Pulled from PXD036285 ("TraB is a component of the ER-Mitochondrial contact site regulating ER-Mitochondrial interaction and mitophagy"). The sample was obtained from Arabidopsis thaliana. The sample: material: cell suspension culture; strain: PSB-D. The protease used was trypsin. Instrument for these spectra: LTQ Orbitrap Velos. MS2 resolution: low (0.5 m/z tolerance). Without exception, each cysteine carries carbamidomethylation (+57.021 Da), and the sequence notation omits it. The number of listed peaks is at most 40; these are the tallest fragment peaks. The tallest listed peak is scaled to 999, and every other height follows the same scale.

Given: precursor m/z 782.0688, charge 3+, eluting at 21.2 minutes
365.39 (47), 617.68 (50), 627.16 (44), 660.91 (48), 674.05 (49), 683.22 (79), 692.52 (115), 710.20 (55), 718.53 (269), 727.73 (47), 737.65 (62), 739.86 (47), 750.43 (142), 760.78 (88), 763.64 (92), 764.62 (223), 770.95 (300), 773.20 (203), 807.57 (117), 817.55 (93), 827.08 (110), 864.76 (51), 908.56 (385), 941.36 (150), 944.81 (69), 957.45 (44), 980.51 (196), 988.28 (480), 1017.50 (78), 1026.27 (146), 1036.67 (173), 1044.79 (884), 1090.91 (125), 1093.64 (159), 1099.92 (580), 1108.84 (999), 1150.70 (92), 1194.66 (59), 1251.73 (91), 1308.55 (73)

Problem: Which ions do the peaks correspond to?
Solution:
365.39  y3
660.91  b17+++
674.05  y12-H2O++
683.22  y12++
692.52  y6
710.20  b12-H2O++
760.78  b13-H2O++
764.62  y13++
807.57  y7
817.55  b7
827.08  b14++
864.76  y15++
908.56  y8
941.36  b16++
944.81  y16++
980.51  b8
988.28  y17++
1026.27  b18++
1036.67  y9
1044.79  y18++
1090.91  b19-H2O++
1093.64  b9
1099.92  b19++
1108.84  y19++
1150.70  y10
1194.66  b10
1251.73  y11

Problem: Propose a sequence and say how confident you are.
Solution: KQISCSLYLTNKTDNNVAFK
How sure: secure, 99%